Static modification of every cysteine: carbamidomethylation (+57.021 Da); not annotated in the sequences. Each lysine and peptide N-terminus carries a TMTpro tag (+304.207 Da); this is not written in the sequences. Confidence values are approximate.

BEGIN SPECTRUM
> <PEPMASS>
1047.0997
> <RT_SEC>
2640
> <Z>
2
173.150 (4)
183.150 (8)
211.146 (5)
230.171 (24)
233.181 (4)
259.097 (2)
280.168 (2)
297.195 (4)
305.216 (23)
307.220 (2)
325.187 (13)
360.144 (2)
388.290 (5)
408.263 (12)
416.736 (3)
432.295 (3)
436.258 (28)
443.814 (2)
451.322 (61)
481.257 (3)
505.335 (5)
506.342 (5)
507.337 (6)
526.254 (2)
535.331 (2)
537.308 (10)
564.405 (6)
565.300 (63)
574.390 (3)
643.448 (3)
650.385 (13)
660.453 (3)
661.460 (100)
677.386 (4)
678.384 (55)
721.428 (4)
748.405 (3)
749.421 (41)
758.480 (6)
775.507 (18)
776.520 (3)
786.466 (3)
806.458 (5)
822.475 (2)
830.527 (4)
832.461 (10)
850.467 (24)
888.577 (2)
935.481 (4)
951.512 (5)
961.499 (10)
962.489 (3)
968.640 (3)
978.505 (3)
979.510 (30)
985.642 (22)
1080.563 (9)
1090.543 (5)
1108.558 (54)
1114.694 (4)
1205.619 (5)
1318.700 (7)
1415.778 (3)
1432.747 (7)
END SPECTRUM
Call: MEIATEEPLNPIK
P(correct): 0.99
Mods: only the fixed ones | Chemical formula: C81[13C]14H159N17[15N]4O28S | Error: +5.4 ppm | Explained intensity: 85% | Bond coverage: 12 of 12 | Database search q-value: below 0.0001 | Taxon: Mus musculus
Peak identities: [(183.150, "PL-CO internal"), (211.146, "PL internal"), (305.216, "cleaved tag"), (325.187, "PLN internal"), (360.144, "TEE internal"), (408.263, "a1"), (436.258, "b1"), (451.322, "y1"), (535.331, "PLNPI internal"), (537.308, "a2"), (564.405, "y2"), (565.300, "b2"), (643.448, "y3-H2O"), (650.385, "a3"), (661.460, "y3"), (678.384, "b3"), (721.428, "a4"), (749.421, "b4"), (758.480, "y4-NH3"), (775.507, "y4"), (822.475, "a5"), (832.461, "b5-H2O"), (850.467, "b5"), (888.577, "y5"), (951.512, "a6"), (961.499, "b6-H2O"), (979.510, "b6"), (985.642, "y6"), (1080.563, "a7"), (1090.543, "b7-H2O"), (1108.558, "b7"), (1114.694, "y7"), (1205.619, "b8"), (1318.700, "b9"), (1432.747, "b10")]

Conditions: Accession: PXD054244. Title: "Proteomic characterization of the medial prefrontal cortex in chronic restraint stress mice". The sample material stems from Mus musculus. The sample: material: medial prefrontal cortex. Protease for the digest: trypsin. Mass spectrometer: Orbitrap Fusion Lumos.